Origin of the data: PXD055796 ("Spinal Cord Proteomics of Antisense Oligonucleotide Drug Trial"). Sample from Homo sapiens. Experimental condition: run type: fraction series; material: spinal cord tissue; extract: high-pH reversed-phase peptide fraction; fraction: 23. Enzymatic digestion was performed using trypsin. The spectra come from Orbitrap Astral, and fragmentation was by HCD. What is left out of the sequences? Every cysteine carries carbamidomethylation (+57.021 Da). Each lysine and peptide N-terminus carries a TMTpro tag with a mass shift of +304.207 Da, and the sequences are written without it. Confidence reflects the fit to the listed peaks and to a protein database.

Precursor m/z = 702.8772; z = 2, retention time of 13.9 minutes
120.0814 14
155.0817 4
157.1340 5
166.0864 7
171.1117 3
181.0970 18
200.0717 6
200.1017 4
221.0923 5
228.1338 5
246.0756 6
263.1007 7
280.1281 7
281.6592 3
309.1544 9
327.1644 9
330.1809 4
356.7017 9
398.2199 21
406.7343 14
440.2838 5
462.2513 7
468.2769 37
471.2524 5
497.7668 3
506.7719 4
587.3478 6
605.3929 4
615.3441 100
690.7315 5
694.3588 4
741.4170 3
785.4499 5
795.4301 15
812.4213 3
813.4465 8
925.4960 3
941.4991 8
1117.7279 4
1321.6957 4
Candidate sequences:
* YFPTQALNF: almost certain
Bond coverage: 6 of 8
Precursor neutral mass: 1403.740 Da
Termini: one end was not made by the enzyme
Order not fixed by the main ion series: P3-T4, A6-L7
Labelled peaks:
166.09  y1
280.13  y2
468.28  b1
615.34  b2
813.45  b4
941.50  b5
263.10  y2-NH3
795.43  b4-H2O
440.28  a1
587.35  a2
785.45  a4
694.36  precursor-NH3(2+)
200.10  int(QA)
228.13  int(LN)
309.15  int(PTQ-H2O)
327.16  int(PTQ)
120.08  Imm-F